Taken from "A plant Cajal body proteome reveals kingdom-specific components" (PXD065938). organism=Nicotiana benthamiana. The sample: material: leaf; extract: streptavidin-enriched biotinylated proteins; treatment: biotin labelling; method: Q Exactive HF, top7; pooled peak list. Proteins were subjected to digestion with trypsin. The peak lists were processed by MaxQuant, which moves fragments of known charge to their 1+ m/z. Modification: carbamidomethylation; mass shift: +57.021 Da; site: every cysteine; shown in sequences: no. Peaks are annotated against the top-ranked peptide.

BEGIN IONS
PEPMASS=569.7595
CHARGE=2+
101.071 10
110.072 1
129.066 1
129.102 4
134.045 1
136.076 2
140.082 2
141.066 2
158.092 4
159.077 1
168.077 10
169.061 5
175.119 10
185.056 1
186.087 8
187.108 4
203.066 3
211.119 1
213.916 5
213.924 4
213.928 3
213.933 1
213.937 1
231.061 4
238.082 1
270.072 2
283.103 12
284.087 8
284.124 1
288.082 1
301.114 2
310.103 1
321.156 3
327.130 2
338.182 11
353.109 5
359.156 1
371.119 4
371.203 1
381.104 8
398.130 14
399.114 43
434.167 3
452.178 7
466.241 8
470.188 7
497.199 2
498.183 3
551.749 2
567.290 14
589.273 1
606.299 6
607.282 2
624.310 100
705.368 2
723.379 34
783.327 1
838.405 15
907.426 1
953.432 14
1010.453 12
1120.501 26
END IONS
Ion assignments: 175.119 (y1), 338.182 (y2), 466.241 (y3), 567.290 (y4), 624.310 (y5), 723.379 (y6), 838.405 (y7), 953.432 (y8), 1010.453 (y9), 186.087 (b2), 301.114 (b3), 321.156 (y2-NH3), 606.299 (y5-H2O), 607.282 (y5-NH3), 705.368 (y6-H2O), 168.077 (b2-H2O), 169.061 (b2-NH3), 283.103 (b3-H2O), 284.087 (b3-NH3), 398.130 (b4-H2O), 399.114 (b4-NH3), 497.199 (b5-H2O), 498.183 (b5-NH3), 783.327 (b8-H2O), 101.071 (a1), 158.092 (a2), 141.066 (internal GT-H2O), 159.077 (internal GT), 203.066 (internal N[+0.9840]D-CO), 231.061 (internal N[+0.9840]D), 288.082 (internal GN[+0.9840]D), 136.076 (imm. Y)
Ranking:
1. QGN[+0.9840]DVGTQYR (confidence 99%)
Theoretical neutral mass: 1137.5051 Da
Mass error: -0.5 ppm
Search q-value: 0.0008
Precursor neutral mass: 1137.504 Da